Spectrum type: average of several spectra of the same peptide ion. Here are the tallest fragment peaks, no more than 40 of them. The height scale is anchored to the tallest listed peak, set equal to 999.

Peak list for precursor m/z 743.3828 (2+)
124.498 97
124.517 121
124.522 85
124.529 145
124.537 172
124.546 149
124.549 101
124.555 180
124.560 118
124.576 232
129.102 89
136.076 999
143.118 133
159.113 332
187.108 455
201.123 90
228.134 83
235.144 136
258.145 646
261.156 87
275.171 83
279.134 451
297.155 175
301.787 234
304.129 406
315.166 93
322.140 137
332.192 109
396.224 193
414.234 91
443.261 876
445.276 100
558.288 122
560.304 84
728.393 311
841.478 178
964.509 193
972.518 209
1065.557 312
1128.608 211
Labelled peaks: {"y1-H2O": 129.10, "imm. Y": 136.08, "y2-NH3": 187.11, "VTG internal": 258.15, "y3": 261.16, "b3-H2O": 304.13, "y4-NH3": 315.17, "b3": 322.14, "y4": 332.19, "y5": 445.28, "y6": 560.30, "y10": 964.51, "y11": 1065.56}
ID: ASYVTGSFIDLAGGK
Conf.: 99%
Mods: none | Calculated monoisotopic mass: 1484.7511 Da | Share of listed intensity explained: 41% | Protein: Uncharacterized oxidoreductase YgfF (ygfF, P52037) | Location: 233-247

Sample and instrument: The biological source of the sample is Escherichia coli. Fragmentation was carried out by HCD.